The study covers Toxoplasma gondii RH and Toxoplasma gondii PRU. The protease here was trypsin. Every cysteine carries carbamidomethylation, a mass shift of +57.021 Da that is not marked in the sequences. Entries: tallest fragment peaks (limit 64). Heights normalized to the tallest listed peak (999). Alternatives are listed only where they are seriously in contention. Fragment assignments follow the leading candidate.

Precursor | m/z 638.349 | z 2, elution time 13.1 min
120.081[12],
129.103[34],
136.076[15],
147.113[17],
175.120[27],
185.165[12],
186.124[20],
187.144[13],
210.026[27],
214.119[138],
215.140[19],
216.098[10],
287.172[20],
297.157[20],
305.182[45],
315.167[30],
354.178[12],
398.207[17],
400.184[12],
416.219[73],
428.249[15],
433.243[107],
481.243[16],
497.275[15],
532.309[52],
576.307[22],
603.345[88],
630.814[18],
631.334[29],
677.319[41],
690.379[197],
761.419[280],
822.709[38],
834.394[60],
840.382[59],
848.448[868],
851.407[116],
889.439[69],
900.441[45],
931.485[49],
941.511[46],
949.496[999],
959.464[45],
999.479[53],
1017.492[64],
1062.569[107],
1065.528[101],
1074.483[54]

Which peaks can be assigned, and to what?
y1: 147.113
y3: 305.182
y4: 433.243
y5: 532.309
y6: 603.345
y7: 690.379
y8: 761.419
y9: 848.448
y10: 949.496
y11: 1062.569
b3: 214.119
b5: 428.249
y1-H2O: 129.103
y3-H2O: 287.172
y4-NH3: 416.219
y10-H2O: 931.485
b6-H2O: 497.275
a3: 186.124
int IT-CO: 187.144
int IT: 215.140
int QS: 216.098
int VQS-H2O: 297.157
int VQS: 315.167

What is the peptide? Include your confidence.
GGVITSASAVQSAK, probability 99%

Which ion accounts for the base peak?
The identity of the m/z 949.496 peak is y10: the last 10 residues (TSASAVQSAK), charge 1+.

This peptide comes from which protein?
Nucleolar phosphoprotein nucleolin, putative (BN1205_084960, B6KL12, Toxoplasma gondii), residues 80 to 93.

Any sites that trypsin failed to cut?
None.